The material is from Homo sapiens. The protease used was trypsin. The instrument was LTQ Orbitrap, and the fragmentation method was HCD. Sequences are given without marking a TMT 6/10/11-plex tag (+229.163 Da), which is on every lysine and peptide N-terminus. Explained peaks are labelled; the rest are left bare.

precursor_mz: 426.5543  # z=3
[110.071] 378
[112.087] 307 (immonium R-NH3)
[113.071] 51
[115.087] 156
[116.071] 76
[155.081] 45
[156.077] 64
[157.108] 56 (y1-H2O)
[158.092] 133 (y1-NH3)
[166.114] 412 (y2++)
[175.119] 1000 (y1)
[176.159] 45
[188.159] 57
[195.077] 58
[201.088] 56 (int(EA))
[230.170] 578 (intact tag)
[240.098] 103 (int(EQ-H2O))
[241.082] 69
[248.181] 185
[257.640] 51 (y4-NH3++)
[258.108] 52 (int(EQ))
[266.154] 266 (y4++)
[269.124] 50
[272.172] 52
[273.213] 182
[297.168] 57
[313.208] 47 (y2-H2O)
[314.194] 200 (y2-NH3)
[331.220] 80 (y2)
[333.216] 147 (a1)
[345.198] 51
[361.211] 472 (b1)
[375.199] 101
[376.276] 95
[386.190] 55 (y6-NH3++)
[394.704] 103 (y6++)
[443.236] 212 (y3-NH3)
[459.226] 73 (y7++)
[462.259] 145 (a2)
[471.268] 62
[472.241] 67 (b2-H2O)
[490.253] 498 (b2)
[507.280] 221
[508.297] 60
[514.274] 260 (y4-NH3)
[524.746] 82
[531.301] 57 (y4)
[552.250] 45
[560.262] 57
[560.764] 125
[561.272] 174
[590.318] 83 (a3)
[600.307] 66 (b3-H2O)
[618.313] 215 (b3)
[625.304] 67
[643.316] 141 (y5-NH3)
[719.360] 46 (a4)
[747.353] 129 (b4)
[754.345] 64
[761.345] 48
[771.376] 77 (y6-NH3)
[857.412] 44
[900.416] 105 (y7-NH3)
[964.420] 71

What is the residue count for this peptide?
Length: 8 residues.

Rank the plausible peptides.
MEQEAERR [0.99]

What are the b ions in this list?
b1, b2, b3 and b4.

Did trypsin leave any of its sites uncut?
1, located after R7.

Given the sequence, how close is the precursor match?
theoretical_mz=426.5538; error=+1.1 ppm.

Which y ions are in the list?
y1, y2, y4, y6 and y7.